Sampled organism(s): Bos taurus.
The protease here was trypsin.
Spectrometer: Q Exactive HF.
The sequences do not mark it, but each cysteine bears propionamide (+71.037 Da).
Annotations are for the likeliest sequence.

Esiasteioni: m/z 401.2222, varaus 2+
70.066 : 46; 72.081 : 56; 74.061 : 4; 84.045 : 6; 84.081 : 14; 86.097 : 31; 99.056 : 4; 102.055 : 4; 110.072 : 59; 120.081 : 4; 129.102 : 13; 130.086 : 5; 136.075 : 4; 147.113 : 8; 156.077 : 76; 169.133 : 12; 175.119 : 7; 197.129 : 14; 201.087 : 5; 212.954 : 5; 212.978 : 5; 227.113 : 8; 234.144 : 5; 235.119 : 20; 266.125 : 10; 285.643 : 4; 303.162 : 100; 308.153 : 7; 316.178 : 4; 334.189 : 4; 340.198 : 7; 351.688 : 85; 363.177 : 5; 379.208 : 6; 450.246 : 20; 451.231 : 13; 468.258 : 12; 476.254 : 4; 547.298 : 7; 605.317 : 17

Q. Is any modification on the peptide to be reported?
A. No, nothing to report.

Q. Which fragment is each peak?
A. {"y1 +H": 156.08, "y2 +A": 227.11, "y3 +L": 340.20, "y4 +Q": 468.26, "y5 +H": 605.32, "y5^2+": 303.16, "y6^2+ +P": 351.69, "b2 +VP": 197.13, "b3 +H": 334.19, "y4-H2O": 450.25, "y4-NH3": 451.23, "b3-H2O": 316.18, "a2": 169.13, "PH internal": 235.12, "HQ internal": 266.13, "PHQ internal": 363.18, "HQL internal": 379.21, "PHQLA internal": 547.30, "imm. P": 70.07, "imm. V": 72.08, "imm. Q-NH3": 84.05, "imm. L/I": 86.10, "imm. H": 110.07}

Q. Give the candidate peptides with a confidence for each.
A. VPHQLAH [99%]

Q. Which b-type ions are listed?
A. b2 and b3.

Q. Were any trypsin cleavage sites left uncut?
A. Missed cleavages: none.

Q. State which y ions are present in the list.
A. y1, y2, y3, y4, y5 and y6.